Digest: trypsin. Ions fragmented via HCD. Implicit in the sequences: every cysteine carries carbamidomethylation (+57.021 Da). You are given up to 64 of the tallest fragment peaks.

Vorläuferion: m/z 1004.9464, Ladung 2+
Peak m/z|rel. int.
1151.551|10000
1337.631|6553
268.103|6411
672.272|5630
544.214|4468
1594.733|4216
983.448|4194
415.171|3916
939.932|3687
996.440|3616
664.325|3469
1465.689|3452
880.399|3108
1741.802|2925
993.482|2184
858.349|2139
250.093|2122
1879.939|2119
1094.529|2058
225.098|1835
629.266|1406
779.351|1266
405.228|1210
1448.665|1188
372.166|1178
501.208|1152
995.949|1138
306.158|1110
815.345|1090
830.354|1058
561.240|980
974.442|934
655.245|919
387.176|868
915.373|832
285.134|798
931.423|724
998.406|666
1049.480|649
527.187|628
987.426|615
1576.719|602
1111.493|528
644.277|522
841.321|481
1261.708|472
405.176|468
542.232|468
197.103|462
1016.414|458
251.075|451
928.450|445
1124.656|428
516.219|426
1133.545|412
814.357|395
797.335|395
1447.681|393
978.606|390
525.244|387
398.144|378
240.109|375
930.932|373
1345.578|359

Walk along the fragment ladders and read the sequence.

With m/z 1004.9464 and charge 2+, the precursor has a neutral mass of 2007.878 Da.

The y series is read from the C-terminus and starts from water plus a proton (19.018):
y2 306.158: +287.140 = possibly M + R, or T + W (order not shown)
y3 405.228: +99.070 = V
y5 664.325: +259.097 = possibly C(+57.02) + V, or M + Q (order not shown)
y6 779.351: +115.026 = D
y7 880.399: +101.048 = T
y8 993.482: +113.083 = L/I
y9 1094.529: +101.047 = T
y10 1151.551: +57.022 = G
y11 1337.631: +186.080 = W
y12 1465.689: +128.058 = Q
y13 1594.733: +129.044 = E
y14 1741.802: +147.069 = F
Interval from the last y ion to the full peptide (MH+): 267.08 = a stretch of undetermined residues

b ladder from the N-terminus, baseline proton = 1.007:
b? 268.103: +267.096 = a stretch of undetermined residues
b? 415.171: +147.068 = F
b? 544.214: +129.043 = E
b? 672.272: +128.058 = Q
b? 858.349: +186.077 = W
b? 915.373: +57.024 = G
b? 1016.414: +101.041 = T
b? 1345.578: +329.164 = a stretch of undetermined residues

These steps get as far as [gap 267.096]FEQWGTLTD[gap 259.097]V[gap 287.140], leaving the gaps open. L stands for leucine or isoleucine, which have the same mass.

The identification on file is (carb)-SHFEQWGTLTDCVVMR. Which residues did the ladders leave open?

- (carb)-SH: calculated 267.097, observed 267.096
- C(cam)V: calculated 259.099, observed 259.097
- MR: calculated 287.142, observed 287.140
Whole peptide: calculated 2007.893 Da, measured 2007.878.

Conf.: firm, 99%
Peak assignments:
| m/z | ion |
|---|---|
| 306.158 | y2 |
| 405.228 | y3 |
| 664.325 | y5 |
| 779.351 | y6 |
| 880.399 | y7 |
| 993.482 | y8 |
| 1094.529 | y9 |
| 1151.551 | y10 |
| 1337.631 | y11 |
| 1465.689 | y12 |
| 1594.733 | y13 |
| 1741.802 | y14 |
| 939.932 | y15(2+) |
| 268.103 | b2 |
| 415.171 | b3 |
| 544.214 | b4 |
| 672.272 | b5 |
| 858.349 | b6 |
| 915.373 | b7 |
| 1016.414 | b8 |
| 1345.578 | b11 |
| 1133.545 | y10-H2O |
| 1447.681 | y12-H2O |
| 1448.665 | y12-NH3 |
| 1576.719 | y13-H2O |
| 930.932 | y15-H2O(2+) |
| 931.423 | y15-NH3(2+) |
| 250.093 | b2-H2O |
| 655.245 | b5-NH3 |
| 841.321 | b6-NH3 |
| 998.406 | b8-H2O |
| 1111.493 | b9-H2O |
| 240.109 | a2 |
| 387.176 | a3 |
| 516.219 | a4 |
| 644.277 | a5 |
| 830.354 | a6 |
| 995.949 | precursor-H2O(2+) |
| 996.440 | precursor-NH3(2+) |
| 285.134 | int HF |
| 372.166 | int QWG |
| 405.176 | int FEQ |
| 501.208 | int EQWG |
| 542.232 | int HFEQ |